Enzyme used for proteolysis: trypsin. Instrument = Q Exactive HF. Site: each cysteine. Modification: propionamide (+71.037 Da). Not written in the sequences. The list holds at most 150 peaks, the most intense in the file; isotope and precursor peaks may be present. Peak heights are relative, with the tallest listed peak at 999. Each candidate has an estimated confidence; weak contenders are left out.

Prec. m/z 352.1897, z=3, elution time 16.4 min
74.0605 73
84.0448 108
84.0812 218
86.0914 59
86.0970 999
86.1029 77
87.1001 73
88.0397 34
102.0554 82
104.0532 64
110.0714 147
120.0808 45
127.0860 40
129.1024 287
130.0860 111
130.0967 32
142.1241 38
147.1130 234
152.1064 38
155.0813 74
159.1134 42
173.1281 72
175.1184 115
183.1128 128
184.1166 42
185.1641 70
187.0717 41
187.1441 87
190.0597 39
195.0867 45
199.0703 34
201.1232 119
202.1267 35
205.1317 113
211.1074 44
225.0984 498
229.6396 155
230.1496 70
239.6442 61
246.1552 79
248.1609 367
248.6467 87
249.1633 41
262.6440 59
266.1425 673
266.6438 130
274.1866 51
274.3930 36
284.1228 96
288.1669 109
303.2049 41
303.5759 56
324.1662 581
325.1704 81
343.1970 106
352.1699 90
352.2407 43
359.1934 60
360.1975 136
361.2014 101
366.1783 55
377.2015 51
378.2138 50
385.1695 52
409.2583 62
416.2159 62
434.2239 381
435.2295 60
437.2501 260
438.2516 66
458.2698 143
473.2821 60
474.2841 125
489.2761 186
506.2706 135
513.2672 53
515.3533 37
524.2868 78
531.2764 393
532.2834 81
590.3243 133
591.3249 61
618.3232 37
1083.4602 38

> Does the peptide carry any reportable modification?
None.

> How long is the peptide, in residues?
Number of residues: 10.

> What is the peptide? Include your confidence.
SHVLSPGETK, probability 0.99

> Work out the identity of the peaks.
86.0970 -> immonium L/I | 266.1425 -> y5 2+ | 324.1662 -> b3 | 225.0984 -> b2 | 531.2764 -> y5 | 434.2239 -> y4 | 248.1609 -> y2 | 129.1024 -> y1-H2O | 437.2501 -> b4 | 147.1130 -> y1 | 84.0812 -> immonium K-NH3 | 110.0714 -> immonium H | 506.2706 -> b5-H2O | 266.6438 -> y5 2+ iso1 | 183.1128 -> internal LS-H2O | 201.1232 -> internal LS | 130.0860 -> y1-NH3 | 84.0448 -> immonium E-H2O | 284.1228 -> internal PGE | 102.0554 -> immonium E | 325.1704 -> b3 iso1 | 532.2834 -> y5 iso1 | 524.2868 -> b5 | 155.0813 -> internal PG | 74.0605 -> y1 2+ | 87.1001 -> immonium L/I iso1 | 173.1281 -> internal LS-CO | 230.1496 -> y2-H2O | 438.2516 -> b4 iso1 | 416.2159 -> y4-H2O | 409.2583 -> a4 | 435.2295 -> y4 iso1 | 359.1934 -> y3-H2O | 262.6440 -> b5 2+ | 513.2672 -> y5-H2O | 385.1695 -> internal PGET | 377.2015 -> y3 | 184.1166 -> internal LS-H2O iso1 | 249.1633 -> y2 iso1 | 187.0717 -> internal GE | 127.0860 -> internal PG-CO | 202.1267 -> internal LS iso1

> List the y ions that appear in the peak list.
y1, y2, y3, y4 and y5.